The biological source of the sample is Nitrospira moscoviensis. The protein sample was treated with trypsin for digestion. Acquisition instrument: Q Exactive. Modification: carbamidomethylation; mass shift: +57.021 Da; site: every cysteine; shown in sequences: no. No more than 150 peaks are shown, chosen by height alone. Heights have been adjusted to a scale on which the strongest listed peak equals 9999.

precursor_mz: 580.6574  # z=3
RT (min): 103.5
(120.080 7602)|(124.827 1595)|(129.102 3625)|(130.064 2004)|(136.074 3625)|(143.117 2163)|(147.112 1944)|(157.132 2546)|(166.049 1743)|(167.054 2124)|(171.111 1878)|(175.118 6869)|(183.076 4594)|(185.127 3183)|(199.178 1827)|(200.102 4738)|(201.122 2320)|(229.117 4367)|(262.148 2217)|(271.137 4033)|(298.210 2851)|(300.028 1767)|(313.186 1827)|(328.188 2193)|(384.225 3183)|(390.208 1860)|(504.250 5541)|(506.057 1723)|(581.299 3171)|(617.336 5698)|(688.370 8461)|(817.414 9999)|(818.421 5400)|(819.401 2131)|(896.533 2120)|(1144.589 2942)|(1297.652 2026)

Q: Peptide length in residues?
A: 16 amino acid residues.

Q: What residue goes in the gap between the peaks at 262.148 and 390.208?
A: It works out to 128.060, which fits glutamine (Q) (residue mass 128.059).

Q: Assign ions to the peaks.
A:
y1 +R 175.118
y2 +S 262.148
y3 +Q 390.208
y4 +N 504.250
y5 +L 617.336
y6 +A 688.370
y7 +E 817.414
y10 +DLV 1144.589
b2 +AQ 200.102
b3 +A 271.137
b4 +L 384.225
b2-NH3 183.076
internal AL-CO 157.132
internal AL 185.127
internal DL-CO 201.122
internal DL 229.117
internal ALL 298.210
internal QAL 313.186
internal LVD 328.188
y7 iso1 818.421

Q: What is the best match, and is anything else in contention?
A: AQALLVDLVEALNQSR, very high

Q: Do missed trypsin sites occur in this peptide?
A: Count: 0.

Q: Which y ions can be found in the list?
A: y1, y2, y3, y4, y5, y6, y7 and y10.

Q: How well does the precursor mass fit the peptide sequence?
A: The calculated m/z equals 580.6599; accordingly, the error equals -4.2 ppm.

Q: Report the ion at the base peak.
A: The peak at m/z 817.414 belongs to y7, i.e. the last 7 residues (EALNQSR), charge 1+.